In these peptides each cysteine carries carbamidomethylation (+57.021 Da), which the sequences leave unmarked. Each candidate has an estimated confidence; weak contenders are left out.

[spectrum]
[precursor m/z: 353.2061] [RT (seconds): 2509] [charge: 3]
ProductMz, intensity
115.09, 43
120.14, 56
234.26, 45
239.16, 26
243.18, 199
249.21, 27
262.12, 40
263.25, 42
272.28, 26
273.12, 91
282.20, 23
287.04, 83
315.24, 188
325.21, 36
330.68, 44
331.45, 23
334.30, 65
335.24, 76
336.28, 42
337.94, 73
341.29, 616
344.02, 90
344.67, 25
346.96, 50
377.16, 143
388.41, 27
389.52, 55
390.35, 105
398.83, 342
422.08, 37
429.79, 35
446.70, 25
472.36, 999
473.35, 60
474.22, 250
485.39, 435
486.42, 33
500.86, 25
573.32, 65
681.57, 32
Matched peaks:
388.41	y3
485.39	y4
243.18	y4++
681.57	y6
341.29	y6++
398.83	y7++
472.36	y8++
315.24	y8+++
500.86	y9++
115.09	b2
262.12	b3
377.16	b4
474.22	b5
573.32	b6
287.04	b6++
120.14	imm. F
486.42	y4 isotope
Rank 1: GGFDPVPLKK
ID confidence: 0.99
Chemical formula: C50H80N12O13; Calculated mass: 1056.5968 Da; Cleavages seen: 7 of 9; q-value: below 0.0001; Protein: Putative membrane protein insertion efficiency factor (SAV1795, P67304); Observed mass: 1056.596 Da

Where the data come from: Origin (species): Staphylococcus aureus subsp. aureus str. Newman. Sample details: strain: Newman; material: cells; medium: chemically defined medium without methionine; treatment: methionine addition after methionine deprivation; dose: 10 mM methionine; time: 240 min after methionine addition; method: Orbitrap Elite, label-free. Enzyme: trypsin. Note that fragmentation was by CID. Fragment tolerance: 0.5 m/z.